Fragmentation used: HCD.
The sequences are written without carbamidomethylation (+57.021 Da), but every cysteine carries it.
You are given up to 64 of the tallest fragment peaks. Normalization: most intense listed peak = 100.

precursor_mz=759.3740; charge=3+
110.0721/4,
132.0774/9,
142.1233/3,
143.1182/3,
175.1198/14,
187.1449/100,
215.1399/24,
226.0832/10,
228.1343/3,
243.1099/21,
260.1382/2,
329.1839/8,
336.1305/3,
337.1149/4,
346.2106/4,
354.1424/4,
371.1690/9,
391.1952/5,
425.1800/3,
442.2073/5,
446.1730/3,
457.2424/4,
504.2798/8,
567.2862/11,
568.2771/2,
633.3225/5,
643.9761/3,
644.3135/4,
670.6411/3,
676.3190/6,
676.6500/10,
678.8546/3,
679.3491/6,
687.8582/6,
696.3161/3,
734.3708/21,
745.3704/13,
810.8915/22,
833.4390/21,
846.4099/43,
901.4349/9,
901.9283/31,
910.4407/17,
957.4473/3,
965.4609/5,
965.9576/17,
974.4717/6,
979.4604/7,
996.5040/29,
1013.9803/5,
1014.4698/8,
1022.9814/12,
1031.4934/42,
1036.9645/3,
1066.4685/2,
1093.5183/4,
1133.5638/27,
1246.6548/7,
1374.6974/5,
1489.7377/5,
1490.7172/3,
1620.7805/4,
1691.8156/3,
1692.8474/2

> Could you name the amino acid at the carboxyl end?
Arginine, written R.

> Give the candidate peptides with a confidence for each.
TINQQAMDQLHYVTELTDR (confidence 99%)

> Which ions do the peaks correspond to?
| m/z | ion |
|---|---|
| 110.0721 | immonium H |
| 175.1198 | y1 |
| 187.1449 | a2 |
| 215.1399 | b2 |
| 228.1343 | int. IN |
| 243.1099 | int. NQ |
| 329.1839 | b3 |
| 371.1690 | int. NQQ |
| 391.1952 | y3 |
| 442.2073 | int. NQQA |
| 446.1730 | int. QAMD |
| 457.2424 | b4 |
| 504.2798 | y4 |
| 567.2862 | y9++ |
| 568.2771 | b5-NH3 |
| 633.3225 | y5 |
| 678.8546 | y11-H2O++ |
| 679.3491 | y11-NH3++ |
| 687.8582 | y11++ |
| 734.3708 | y6 |
| 745.3704 | y12++ |
| 810.8915 | y13++ |
| 833.4390 | y7 |
| 846.4099 | y14++ |
| 901.4349 | y15-H2O++ |
| 901.9283 | y15-NH3++ |
| 910.4407 | y15++ |
| 965.4609 | y16-H2O++ |
| 965.9576 | y16-NH3++ |
| 974.4717 | y16++ |
| 996.5040 | y8 |
| 1022.9814 | y17-NH3++ |
| 1031.4934 | y17++ |
| 1133.5638 | y9 |
| 1246.6548 | y10 |
| 1374.6974 | y11 |
| 1489.7377 | y12 |
| 1620.7805 | y13 |
| 1691.8156 | y14 |

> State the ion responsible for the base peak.
At m/z 187.1449: a2, corresponding to the first 2 residues (TI), charge 1+, minus CO.